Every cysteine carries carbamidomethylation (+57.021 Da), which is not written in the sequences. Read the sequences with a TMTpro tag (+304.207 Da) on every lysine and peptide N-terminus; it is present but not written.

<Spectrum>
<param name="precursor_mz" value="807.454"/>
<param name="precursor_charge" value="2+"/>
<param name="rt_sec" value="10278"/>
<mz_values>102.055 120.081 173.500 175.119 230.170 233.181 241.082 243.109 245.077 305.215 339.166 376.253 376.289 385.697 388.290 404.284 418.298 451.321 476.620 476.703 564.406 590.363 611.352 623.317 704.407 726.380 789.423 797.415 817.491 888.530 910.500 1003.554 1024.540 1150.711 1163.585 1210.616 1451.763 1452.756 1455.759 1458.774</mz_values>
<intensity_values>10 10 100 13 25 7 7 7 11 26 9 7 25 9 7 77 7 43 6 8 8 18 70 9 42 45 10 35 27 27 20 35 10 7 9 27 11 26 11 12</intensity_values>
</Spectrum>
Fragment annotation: y1 +K 451.321 | y2 +C 611.352 | y3 +N(deam) 726.380 | y4 +A 797.415 | y5 +L 910.500 | y6 +N 1024.540 | y7 +W 1210.616 | b1 +V 404.284 | b2 +W 590.363 | b3 +N 704.407 | b4 +L 817.491 | b5 +A 888.530 | b6 +N(deam) 1003.554 | b7 +C 1163.585 | a1 376.289 | whole tag 305.215
Peptide call: VWNLAN(deam)CK
Probability: 99%
Could also be: none found
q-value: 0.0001 | Organism: Mus musculus | Precursor neutral mass: 1612.893 Da

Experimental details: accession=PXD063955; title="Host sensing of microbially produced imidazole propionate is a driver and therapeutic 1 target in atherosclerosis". Species sampled: Mus musculus. Protein digestion was performed with trypsin. How were the spectra acquired? On Orbitrap Fusion, using HCD.